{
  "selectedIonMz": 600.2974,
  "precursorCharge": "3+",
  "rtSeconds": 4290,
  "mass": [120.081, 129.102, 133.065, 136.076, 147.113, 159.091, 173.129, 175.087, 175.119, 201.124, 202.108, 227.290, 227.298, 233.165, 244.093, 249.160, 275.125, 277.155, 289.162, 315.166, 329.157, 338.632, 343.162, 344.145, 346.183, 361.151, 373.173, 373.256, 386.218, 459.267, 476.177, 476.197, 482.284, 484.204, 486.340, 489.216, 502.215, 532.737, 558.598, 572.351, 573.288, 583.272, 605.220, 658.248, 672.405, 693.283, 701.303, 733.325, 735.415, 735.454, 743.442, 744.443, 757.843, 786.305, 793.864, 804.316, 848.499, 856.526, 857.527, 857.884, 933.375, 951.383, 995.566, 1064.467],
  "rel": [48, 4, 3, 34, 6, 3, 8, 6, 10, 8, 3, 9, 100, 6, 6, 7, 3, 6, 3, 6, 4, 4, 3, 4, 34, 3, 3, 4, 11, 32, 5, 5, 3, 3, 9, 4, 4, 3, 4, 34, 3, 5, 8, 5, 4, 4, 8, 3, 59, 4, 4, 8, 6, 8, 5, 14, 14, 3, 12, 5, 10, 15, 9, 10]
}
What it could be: {"W[Oxidation]GTDEAQFIYILGNR": "likely"}
Observed mass: 1797.870 Da
Fragment matches: 120.081 F immonium; 136.076 Y immonium; 159.091 W immonium; 175.087 a1; 175.119 y1; 249.160 internal-IY-CO; 277.155 internal-IY; 289.162 y2; 329.157 y3-NH3; 346.183 y3; 361.151 b3; 459.267 y4; 476.177 b4; 572.351 y5; 605.220 b5; 658.248 b6-H2O; 735.415 y6; 786.305 b7-H2O; 804.316 b7; 848.499 y7; 933.375 b8-H2O; 951.383 b8; 995.566 y8; 1064.467 b9

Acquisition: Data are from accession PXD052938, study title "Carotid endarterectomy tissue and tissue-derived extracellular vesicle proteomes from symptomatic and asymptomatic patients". The specimen is from Homo sapiens. Tissue was pulverised and extracted in RIPA buffer. EVs were isolated by collagenase digestion, size exclusion chromatography and density gradient ultracentrifugation. Digestion used the PreOmics iST kit (Lys-C/trypsin). Label-free LC-MS/MS was run on an Orbitrap Exploris 480. Proteins were digested with trypsin. Instrument used: Orbitrap Exploris 480. Fragmentation used: HCD.